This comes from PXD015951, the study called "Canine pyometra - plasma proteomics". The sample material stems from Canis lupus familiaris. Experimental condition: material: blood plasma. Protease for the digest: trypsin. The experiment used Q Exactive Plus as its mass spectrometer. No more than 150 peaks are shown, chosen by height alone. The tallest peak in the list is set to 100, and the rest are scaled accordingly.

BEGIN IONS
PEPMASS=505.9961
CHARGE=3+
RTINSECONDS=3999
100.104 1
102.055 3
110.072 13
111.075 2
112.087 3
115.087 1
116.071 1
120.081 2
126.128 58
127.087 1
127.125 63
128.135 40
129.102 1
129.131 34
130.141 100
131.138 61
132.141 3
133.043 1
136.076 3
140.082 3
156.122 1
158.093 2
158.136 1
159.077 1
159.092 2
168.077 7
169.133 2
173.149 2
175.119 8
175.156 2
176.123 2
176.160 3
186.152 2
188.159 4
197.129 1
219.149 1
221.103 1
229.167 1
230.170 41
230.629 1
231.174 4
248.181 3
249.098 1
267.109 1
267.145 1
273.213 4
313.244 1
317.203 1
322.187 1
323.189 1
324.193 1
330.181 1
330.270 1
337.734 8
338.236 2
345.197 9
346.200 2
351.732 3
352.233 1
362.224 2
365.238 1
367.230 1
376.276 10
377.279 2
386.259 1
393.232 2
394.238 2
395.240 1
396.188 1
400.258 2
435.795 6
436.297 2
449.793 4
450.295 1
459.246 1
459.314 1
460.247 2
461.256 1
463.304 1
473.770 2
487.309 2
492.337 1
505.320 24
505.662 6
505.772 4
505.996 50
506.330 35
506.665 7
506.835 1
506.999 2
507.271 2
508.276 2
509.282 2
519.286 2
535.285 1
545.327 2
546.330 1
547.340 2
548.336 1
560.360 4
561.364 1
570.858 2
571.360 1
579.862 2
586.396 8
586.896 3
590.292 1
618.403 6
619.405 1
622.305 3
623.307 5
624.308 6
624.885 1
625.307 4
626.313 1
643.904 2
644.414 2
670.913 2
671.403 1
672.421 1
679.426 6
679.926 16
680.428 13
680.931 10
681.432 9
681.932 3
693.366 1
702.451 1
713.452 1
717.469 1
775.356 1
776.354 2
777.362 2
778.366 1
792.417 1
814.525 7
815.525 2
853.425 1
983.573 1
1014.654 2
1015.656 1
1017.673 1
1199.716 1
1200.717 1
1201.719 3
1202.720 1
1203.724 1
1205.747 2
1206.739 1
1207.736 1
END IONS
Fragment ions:
102.055 → Imm-E
126.128 → reporter ion
127.125 → reporter ion
128.135 → reporter ion
129.131 → reporter ion
130.141 → reporter ion
131.138 → reporter ion
132.141 → reporter ion isotope
230.170 → tag ion
231.174 → tag ion isotope
317.203 → a1
345.197 → b1
346.200 → b1 isotope
351.732 → b2++
352.233 → b2++ isotope
376.276 → y1
377.279 → y1 isotope
400.258 → b3++
449.793 → b4++
450.295 → b4++ isotope
487.309 → y2-H2O
505.996 → precursor+++
506.330 → precursor+++ isotope
506.665 → precursor+++ 2nd isotope
506.999 → precursor+++ 3rd isotope
570.858 → b6++
571.360 → b6++ isotope
586.396 → y6++
586.896 → y6++ isotope
618.403 → y3
619.405 → y3 isotope
702.451 → b2
717.469 → y4
814.525 → y5
815.525 → y5 isotope
Best match: [TMT6plex]-DK[TMT6plex]PVLEK[TMT6plex] (good, 95%)
Backbone bonds with an ion: 5 of 6 | Source protein: Albumin (ALB, P49822) | Protein positions: 304-310 | Observed mass: 1514.966 Da | Cleavage: one end was not made by the enzyme